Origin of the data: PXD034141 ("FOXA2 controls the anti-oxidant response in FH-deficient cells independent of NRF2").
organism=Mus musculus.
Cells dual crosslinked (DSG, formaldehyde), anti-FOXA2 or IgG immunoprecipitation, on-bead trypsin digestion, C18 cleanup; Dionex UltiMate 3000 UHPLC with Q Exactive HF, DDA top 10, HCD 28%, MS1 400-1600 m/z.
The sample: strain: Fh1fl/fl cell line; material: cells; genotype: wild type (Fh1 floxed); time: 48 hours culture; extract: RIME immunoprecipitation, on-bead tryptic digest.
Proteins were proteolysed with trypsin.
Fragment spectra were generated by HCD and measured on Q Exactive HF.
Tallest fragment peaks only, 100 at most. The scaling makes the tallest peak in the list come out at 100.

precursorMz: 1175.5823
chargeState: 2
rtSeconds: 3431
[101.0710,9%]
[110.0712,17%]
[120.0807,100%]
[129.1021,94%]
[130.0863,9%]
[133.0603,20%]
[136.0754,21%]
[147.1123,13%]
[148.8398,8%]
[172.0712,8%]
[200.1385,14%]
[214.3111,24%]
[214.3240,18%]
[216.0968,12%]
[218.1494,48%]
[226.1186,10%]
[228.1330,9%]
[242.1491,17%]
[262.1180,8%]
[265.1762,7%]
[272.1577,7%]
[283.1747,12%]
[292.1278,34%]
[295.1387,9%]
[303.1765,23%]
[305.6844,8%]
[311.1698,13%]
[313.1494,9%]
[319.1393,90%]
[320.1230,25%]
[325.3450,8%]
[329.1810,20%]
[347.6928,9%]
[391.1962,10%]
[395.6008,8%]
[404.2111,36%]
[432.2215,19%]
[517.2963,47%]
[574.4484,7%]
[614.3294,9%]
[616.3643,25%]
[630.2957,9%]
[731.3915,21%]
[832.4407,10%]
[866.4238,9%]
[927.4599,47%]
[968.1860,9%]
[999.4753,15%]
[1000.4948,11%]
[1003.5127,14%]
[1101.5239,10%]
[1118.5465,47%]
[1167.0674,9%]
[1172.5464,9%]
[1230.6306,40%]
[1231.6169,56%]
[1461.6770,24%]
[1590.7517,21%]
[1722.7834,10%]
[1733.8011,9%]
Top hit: NGFIQSLKDDPSQSTN[+0.9840]VLGEAK via the M+1 peak (0.90)
Explained intensity: 60%
Protein: Immunoglobulin G-binding protein A (spa, P38507)
Residues: 123-144
Stretches of unproven order: N1-G2, Q5-K8, P11-S14, G19-E20
Peaks accounted for:
Imm-Q 101.0710
Imm-F 120.0807
y1-18 129.1021
y1-17 130.0863
y1 147.1123
b2 172.0712
y2-18 200.1385
internal QS 216.0968
y2 218.1494
internal IQ 242.1491
internal PSQ-18 295.1387
internal PSQ 313.1494
b3 319.1393
y3-18 329.1810
y4 404.2111
b4 432.2215
y5 517.2963
y6 616.3643
y7 731.3915
y8 832.4407
b9 1003.5127
b10-17 1101.5239
b10 1118.5465
y12 1231.6169
y14 1461.6770
b16 1733.8011